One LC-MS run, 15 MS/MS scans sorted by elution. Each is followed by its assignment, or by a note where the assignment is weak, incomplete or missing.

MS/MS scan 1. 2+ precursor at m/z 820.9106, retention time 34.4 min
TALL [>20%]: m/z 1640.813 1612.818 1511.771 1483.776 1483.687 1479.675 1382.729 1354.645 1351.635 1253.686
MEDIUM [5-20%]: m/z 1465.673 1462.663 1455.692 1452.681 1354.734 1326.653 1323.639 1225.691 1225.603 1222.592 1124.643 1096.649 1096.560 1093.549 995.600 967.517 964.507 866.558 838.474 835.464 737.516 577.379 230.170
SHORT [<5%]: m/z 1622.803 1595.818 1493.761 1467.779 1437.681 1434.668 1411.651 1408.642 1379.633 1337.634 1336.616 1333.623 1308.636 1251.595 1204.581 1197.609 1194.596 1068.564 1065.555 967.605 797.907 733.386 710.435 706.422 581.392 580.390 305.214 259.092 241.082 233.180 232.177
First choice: no reliable match

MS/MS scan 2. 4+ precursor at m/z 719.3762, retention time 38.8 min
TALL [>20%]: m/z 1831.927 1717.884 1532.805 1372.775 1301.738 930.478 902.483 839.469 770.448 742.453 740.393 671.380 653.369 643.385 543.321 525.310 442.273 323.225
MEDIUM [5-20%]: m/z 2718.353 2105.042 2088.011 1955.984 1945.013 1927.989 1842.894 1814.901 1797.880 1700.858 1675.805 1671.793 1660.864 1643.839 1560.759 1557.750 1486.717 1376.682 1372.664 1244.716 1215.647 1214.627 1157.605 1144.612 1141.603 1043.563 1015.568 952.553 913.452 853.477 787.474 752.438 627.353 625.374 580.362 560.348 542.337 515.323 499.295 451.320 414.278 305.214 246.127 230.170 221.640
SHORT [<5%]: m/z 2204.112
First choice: no reliable match

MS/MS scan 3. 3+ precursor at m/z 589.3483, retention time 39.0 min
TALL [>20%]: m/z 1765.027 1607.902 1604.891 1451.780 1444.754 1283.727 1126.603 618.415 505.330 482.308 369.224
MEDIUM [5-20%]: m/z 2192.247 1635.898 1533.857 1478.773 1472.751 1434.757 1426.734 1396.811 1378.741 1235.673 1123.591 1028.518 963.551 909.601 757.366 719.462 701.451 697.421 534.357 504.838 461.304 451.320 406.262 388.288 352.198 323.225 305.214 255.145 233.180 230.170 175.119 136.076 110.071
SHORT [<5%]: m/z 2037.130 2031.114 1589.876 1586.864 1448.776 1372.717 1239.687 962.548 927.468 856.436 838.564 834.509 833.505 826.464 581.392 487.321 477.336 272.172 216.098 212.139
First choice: unidentified

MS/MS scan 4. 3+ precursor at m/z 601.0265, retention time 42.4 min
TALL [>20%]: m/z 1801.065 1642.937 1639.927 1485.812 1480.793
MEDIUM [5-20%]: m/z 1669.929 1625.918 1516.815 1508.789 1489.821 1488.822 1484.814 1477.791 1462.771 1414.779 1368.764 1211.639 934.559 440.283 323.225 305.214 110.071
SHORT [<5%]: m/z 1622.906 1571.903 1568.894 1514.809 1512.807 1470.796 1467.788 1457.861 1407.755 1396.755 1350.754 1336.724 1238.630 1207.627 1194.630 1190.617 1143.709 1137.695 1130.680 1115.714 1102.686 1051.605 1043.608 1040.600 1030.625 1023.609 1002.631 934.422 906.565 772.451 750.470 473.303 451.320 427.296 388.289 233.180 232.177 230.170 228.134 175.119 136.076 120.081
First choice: no peptide assigned

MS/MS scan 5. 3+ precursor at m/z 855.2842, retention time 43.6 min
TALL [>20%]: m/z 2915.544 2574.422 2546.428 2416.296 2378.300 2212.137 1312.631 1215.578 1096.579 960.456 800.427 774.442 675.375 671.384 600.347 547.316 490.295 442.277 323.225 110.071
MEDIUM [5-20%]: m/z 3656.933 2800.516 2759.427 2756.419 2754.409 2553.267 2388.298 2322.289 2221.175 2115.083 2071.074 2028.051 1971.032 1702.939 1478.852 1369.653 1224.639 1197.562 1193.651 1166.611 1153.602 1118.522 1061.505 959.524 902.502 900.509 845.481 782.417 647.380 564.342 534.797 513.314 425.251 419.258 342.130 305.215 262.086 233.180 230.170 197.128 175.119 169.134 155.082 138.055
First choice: not identified

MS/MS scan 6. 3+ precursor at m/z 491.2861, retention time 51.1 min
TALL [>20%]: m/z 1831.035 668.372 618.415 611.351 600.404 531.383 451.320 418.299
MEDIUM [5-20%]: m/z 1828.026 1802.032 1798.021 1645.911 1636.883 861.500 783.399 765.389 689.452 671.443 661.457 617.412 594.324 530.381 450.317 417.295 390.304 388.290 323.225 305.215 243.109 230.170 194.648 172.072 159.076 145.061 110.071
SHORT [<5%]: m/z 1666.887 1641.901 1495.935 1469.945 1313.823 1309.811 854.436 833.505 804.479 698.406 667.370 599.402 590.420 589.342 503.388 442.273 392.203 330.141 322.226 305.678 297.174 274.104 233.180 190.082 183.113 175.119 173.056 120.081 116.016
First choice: [TMTpro]-ILSDQC[Carbamidomethyl]K[TMTpro] (confidence 55%); [TMTpro]-ILSDC[Carbamidomethyl]QK[TMTpro] (confidence 15%)
Fragment ions for the first candidate:
305.215: tag ion
390.304: a_1
418.299: b_1
451.320: y_1
503.388: a_2
531.383: b_2
590.420: a_3
594.324: y_2-NH3
600.404: b_3-H2O
611.351: y_2
618.415: b_3
833.505: a_5
854.436: y_4
861.500: b_5

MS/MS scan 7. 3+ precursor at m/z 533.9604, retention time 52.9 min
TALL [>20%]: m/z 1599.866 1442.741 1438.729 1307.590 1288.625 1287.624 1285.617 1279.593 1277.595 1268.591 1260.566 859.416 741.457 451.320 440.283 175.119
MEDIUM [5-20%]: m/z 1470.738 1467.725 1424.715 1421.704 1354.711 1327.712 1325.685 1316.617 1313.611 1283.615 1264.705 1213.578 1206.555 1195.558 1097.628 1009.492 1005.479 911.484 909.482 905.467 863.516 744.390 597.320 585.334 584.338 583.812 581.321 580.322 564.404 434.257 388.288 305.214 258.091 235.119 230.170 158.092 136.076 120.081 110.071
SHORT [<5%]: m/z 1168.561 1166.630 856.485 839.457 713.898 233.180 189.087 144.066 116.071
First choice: unidentified

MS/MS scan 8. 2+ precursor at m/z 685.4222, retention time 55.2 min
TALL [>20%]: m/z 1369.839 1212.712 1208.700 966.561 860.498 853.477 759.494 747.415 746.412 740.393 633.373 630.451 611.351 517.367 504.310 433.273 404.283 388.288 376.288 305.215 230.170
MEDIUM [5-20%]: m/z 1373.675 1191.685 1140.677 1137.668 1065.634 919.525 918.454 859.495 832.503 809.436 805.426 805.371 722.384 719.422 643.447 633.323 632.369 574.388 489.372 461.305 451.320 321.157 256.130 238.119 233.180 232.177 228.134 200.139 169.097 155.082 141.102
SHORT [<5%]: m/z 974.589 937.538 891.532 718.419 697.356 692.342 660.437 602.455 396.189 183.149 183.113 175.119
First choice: [TMTpro]-VPMLSSK[TMTpro] (confidence 50%)
Fragment ions:
305.215: tag ion
376.288: a_1
404.283: b_1
451.320: y_1
891.532: a_6
919.525: b_6
966.561: y_6
1369.839: precursor

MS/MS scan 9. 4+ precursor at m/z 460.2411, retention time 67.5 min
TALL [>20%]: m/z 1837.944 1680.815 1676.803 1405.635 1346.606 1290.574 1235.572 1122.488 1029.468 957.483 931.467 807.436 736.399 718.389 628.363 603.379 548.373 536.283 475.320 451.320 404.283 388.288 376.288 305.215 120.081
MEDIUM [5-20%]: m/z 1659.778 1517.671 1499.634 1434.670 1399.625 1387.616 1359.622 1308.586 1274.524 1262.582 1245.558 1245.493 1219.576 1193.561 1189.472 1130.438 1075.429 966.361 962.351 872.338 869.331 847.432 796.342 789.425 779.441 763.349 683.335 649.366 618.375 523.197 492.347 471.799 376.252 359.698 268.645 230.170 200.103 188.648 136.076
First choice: no reliable match

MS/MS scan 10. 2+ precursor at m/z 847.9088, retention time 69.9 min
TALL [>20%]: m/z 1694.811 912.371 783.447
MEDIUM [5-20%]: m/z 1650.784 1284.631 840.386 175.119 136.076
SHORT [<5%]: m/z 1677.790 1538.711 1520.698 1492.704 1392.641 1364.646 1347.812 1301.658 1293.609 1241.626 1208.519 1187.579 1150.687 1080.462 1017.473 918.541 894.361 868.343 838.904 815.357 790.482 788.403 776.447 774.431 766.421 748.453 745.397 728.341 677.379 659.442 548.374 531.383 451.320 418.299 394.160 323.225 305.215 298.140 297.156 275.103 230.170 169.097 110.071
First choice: unknown

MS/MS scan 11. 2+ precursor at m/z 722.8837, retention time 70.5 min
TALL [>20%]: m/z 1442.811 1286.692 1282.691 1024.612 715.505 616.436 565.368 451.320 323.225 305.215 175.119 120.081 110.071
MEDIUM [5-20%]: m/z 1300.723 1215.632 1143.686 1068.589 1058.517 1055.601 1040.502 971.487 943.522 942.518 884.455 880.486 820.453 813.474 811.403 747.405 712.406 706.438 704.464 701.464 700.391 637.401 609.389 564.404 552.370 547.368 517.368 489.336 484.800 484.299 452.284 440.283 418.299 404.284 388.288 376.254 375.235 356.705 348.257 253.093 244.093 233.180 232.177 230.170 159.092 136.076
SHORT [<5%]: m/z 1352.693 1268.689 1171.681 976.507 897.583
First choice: unidentified

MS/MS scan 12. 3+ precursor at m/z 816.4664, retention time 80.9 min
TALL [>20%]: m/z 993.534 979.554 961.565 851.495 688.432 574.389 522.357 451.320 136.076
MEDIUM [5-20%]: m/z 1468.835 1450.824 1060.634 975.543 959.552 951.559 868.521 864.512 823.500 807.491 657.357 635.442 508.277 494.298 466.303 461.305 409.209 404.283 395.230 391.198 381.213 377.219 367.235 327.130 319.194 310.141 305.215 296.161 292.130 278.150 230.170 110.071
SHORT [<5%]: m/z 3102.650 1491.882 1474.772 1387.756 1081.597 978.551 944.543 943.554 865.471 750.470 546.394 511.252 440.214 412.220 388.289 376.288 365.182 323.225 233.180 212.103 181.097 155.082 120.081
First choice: not identified

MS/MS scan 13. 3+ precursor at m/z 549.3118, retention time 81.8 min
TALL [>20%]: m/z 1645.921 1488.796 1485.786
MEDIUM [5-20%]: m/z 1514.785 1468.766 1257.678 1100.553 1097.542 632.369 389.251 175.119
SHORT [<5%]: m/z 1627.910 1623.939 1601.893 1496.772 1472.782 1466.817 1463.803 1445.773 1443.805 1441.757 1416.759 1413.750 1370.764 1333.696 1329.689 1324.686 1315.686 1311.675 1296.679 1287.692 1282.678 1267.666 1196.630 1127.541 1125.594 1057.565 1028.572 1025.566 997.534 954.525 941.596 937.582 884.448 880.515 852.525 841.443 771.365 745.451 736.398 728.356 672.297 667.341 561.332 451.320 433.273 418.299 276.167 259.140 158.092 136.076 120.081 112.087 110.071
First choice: no peptide assigned

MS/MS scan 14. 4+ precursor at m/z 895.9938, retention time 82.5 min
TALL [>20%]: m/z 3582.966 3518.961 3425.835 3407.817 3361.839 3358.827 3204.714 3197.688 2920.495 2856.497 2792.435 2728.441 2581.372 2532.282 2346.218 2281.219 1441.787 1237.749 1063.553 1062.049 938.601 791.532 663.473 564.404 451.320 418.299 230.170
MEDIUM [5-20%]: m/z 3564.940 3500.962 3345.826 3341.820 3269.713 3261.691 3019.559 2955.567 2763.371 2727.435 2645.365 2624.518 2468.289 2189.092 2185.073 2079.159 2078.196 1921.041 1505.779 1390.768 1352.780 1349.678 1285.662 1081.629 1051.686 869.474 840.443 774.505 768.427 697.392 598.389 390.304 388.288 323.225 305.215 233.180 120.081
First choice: not identified

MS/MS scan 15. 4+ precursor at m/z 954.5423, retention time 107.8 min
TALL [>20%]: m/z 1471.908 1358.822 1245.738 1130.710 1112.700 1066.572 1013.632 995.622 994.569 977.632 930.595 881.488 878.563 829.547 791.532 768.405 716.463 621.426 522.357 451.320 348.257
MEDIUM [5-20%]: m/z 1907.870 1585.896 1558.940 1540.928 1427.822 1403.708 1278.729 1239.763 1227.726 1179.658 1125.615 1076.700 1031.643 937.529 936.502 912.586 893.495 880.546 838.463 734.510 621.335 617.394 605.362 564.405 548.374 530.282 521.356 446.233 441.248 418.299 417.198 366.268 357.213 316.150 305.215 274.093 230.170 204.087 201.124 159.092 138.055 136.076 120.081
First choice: none found

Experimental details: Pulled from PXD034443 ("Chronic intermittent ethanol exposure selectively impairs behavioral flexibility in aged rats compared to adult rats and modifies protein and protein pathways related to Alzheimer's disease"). Species sampled: Rattus norvegicus. The sample: material: hippocampus; time: aged (70 weeks old at start); tmt mix: ethanol gavage and water gavage rats; fraction: 9. Digestion of the proteins employed trypsin. The peptides were measured on Q Exactive HF.